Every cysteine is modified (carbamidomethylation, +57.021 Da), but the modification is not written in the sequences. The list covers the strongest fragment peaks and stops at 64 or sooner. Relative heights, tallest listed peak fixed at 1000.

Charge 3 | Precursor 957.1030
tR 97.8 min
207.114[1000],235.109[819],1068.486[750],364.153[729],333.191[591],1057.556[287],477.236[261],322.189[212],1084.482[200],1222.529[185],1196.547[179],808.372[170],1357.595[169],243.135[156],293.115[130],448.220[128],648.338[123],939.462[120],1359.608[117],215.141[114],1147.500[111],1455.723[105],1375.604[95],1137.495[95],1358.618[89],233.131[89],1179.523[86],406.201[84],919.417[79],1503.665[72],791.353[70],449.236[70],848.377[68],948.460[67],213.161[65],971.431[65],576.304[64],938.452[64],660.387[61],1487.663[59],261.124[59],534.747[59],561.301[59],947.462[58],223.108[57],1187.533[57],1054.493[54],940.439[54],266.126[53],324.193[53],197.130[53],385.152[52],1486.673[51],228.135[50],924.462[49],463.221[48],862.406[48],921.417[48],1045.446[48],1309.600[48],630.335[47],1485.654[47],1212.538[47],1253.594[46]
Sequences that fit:
1. AYELVANYFTGH(+15.99)QYQPYCSIDGTR (confidence 0.55)
2. anything else (confidence 0.45)
Assigned peaks: 207.114 a_2, 213.161 int(LV), 215.141 int(EL-CO), 233.131 int(PY-CO), 235.109 b_2, 243.135 int(EL), 261.124 int(PY), 293.115 int(YE), 333.191 y_3, 364.153 b_3, 406.201 int(YEL), 448.220 y_4, 477.236 b_4, 534.747 y_9^2, 561.301 y_5, 576.304 b_5, 630.335 y_6-H2O, 648.338 y_6, 791.353 y_7-NH3, 808.372 y_7, 924.462 b_8, 971.431 y_8, 1054.493 b_9-NH3, 1068.486 y_9, 1147.500 y_19^2, 1179.523 y_10-NH3, 1196.547 y_10, 1253.594 y_21^2, 1309.600 y_22-NH3^2, 1359.608 y_11, 1487.663 y_12

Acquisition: The biological source of the sample is Bombyx mori. Experimental condition: material: whole animal; time: egg, freshly laid (white); stage: egg. Digest: trypsin. The measurements used Orbitrap Exploris 480 as the mass spectrometer and HCD for fragmentation.